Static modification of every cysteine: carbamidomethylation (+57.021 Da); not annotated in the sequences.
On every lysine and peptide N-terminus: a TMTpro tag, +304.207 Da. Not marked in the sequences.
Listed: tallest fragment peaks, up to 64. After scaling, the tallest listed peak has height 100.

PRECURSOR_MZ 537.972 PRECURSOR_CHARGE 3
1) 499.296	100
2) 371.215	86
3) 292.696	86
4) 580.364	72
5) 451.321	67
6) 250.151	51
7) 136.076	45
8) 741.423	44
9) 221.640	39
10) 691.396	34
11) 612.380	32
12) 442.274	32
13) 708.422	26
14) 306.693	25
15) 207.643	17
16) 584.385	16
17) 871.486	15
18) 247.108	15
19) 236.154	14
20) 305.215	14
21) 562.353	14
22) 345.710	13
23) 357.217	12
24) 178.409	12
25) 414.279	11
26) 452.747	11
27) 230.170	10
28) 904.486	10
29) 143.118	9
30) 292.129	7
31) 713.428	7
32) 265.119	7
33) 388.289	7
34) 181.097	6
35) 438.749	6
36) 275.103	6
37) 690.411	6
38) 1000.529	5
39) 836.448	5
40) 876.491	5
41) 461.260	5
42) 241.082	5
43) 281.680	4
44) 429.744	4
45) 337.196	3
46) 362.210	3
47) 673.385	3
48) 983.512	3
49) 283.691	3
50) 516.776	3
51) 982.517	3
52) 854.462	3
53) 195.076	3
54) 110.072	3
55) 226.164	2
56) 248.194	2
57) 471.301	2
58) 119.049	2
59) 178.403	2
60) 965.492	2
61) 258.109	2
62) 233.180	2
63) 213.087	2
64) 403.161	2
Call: HGIEYQEK
Confidence: secure, 99%
Alternative assignments: -
Mods: only the fixed ones | Chemical formula: C60[13C]14H116N14[15N]4O21 | Monoisotopic mass: 1610.8914 Da | Protein match: Acyl-CoA 6-desaturase (FADS2, O95864) | Protein's organism: Homo sapiens | Residues the ladder does not order: none
Explained peaks:
1) 499.296	100 (b2)
2) 371.215	86 (b4^2)
3) 292.696	86 (?)
4) 580.364	72 (y2)
5) 451.321	67 (y1)
6) 250.151	51 (b2^2)
7) 136.076	45 (Imm-Y)
8) 741.423	44 (b4)
9) 221.640	39 (b1^2)
10) 691.396	34 (y3-17)
11) 612.380	32 (b3)
12) 442.274	32 (b1)
13) 708.422	26 (y3)
14) 306.693	25 (b3^2)
15) 207.643	17 (?)
16) 584.385	16 (a3)
17) 871.486	15 (y4)
18) 247.108	15 (?)
19) 236.154	14 (?)
20) 305.215	14 (whole tag)
21) 562.353	14 (y2-18)
22) 345.710	13 (y3-18^2)
23) 357.217	12 (?)
24) 178.409	12 (?)
25) 414.279	11 (a1)
26) 452.747	11 (b5^2)
27) 230.170	10 (?)
28) 904.486	10 (b5)
29) 143.118	9 (?)
30) 292.129	7 (int YQ)
31) 713.428	7 (a4)
32) 265.119	7 (?)
33) 388.289	7 (?)
34) 181.097	6 (?)
35) 438.749	6 (?)
36) 275.103	6 (?)
37) 690.411	6 (y3-18)
38) 1000.529	5 (y5)
39) 836.448	5 (?)
40) 876.491	5 (a5)
41) 461.260	5 (?)
42) 241.082	5 (?)
43) 281.680	4 (y2-18^2)
44) 429.744	4 (?)
45) 337.196	3 (?)
46) 362.210	3 (b4-18^2)
47) 673.385	3 (?)
48) 983.512	3 (y5-18+i)
49) 283.691	3 (?)
50) 516.776	3 (b6^2)
51) 982.517	3 (y5-18)
52) 854.462	3 (y4-17)
53) 195.076	3 (?)
54) 110.072	3 (Imm-H)
55) 226.164	2 (y1^2)
56) 248.194	2 (?)
57) 471.301	2 (a2)
58) 119.049	2 (?)
59) 178.403	2 (?)
60) 965.492	2 (?)
61) 258.109	2 (int QE)
62) 233.180	2 (?)
63) 213.087	2 (?)
64) 403.161	2 (?)

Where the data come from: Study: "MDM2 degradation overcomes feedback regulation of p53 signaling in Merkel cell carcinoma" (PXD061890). The analysed material came from Homo sapiens. Digestion was done with trypsin. The peptide ions were fragmented by HCD; the mass spectrometer was Orbitrap Fusion Lumos.